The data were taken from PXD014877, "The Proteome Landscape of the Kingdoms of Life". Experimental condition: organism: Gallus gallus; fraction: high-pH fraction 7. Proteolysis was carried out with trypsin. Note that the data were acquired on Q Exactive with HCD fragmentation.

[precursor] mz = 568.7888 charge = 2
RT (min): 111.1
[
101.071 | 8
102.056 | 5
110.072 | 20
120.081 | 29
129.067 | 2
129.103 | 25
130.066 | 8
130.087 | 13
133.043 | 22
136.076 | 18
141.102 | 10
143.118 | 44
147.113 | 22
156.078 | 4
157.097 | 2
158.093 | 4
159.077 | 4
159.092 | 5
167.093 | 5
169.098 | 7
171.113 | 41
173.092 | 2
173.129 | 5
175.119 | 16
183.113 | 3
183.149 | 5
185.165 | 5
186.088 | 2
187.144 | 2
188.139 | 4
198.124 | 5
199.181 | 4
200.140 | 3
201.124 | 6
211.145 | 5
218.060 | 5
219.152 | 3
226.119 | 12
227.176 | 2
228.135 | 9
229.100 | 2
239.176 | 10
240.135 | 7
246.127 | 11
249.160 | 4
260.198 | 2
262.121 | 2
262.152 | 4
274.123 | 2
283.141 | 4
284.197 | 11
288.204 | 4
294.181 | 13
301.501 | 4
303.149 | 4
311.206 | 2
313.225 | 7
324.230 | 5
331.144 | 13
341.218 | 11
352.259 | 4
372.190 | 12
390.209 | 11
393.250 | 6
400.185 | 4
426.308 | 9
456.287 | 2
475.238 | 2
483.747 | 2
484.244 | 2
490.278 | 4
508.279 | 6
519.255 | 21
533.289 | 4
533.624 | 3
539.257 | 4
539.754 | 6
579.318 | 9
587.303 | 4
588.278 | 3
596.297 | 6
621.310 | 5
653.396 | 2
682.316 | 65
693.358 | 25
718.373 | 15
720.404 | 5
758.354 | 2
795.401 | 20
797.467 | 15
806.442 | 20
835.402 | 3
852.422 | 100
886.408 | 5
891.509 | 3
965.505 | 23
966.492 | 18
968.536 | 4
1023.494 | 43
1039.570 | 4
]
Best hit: IGC[Carbamidomethyl]LNADVFK
Certainty: 0.90
Formula: C50H81N13O15S | Calculated monoisotopic mass: 1135.5696 Da | Bonds covered: 9 of 9 | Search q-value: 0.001 | Protein: Adhesion G protein-coupled receptor A3 (ADGRA3, A0A8V0Y2M4) | Neutral mass: 1135.563 Da | Order not fixed by the main ion series: none
Annotation:
y1 147.113
y2 294.181
y3 393.250
y4 508.279
y5 579.318
y6 693.358
y7 806.442
y9 1023.494
b2 171.113
b3 331.144
y1-H2O 129.103
y1-NH3 130.087
a2 143.118
a3 303.149
int(NADV) 400.185
immonium F 120.081
immonium C(cam) 133.043